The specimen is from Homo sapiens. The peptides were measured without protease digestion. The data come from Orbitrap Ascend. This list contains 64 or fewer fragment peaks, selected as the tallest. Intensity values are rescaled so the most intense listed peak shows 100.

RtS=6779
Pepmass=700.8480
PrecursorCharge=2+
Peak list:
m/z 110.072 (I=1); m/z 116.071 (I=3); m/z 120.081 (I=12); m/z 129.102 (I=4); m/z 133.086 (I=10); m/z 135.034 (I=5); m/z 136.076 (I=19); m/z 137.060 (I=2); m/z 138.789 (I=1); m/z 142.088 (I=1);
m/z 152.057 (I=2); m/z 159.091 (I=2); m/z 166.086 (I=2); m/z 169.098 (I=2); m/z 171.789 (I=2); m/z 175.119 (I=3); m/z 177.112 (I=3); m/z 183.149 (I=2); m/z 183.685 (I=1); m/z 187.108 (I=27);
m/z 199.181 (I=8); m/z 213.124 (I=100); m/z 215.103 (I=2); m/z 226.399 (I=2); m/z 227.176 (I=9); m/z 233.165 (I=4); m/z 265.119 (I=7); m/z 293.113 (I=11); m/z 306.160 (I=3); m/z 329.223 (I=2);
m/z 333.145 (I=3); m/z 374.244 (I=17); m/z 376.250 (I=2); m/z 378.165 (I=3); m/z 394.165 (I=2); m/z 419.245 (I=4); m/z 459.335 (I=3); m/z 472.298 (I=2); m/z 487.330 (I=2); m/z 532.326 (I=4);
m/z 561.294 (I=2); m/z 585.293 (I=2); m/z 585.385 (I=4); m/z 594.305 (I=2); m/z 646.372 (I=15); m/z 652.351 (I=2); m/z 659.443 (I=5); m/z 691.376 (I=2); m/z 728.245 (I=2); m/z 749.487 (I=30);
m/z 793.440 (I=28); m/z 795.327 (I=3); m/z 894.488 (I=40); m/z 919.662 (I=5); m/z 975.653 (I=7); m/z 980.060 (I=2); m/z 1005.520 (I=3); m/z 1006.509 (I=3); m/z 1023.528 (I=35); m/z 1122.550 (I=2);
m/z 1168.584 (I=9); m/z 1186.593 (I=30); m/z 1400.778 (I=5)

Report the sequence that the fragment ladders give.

Converting the precursor at m/z 700.8480 (2+) to neutral mass gives 1399.681 Da.

From the C-terminus, the y series, with water plus one proton (19.018) as its origin:
y1 175.119: +156.101 = R
y2 306.160: +131.041 = M
y3 419.245: +113.085 = L/I
y4 532.326: +113.081 = L/I
y5 646.372: +114.046 = N
y6 793.440: +147.068 = F
y7 894.488: +101.048 = T
y8 1023.528: +129.040 = E
y9 1186.593: +163.065 = Y
Last y ion to whole peptide (MH+): 214.10 = a gap (could be D + V, in either order)

b ions in order from the N-terminus, measured from a proton (1.007):
b2 215.103: +214.096 = a gap (could be D + V, in either order)
b3 378.165: +163.062 = Y

Result: {214.096}YETFNLLMR, incomplete where a mass is shown. Read L as L or I.

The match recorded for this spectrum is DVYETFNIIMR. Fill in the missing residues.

DV accounts for the 214.096 gap (calc. 214.095).
Its calculated mass is 1399.681 Da, and the precursor gives 1399.681.

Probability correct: 99%
Peak annotations:
Imm-F	120.08
Imm-Y	136.08
y1	175.12
a2	187.11
internal II-28	199.18
b2	215.10
internal II	227.18
internal YE-28	265.12
internal YE	293.11
y2	306.16
b3	378.17
y3	419.25
y4	532.33
y9-17^2	585.29
y5	646.37
y6	793.44
y7	894.49
y8-18	1005.52
y8-17	1006.51
y8	1023.53
y9-18	1168.58
y9	1186.59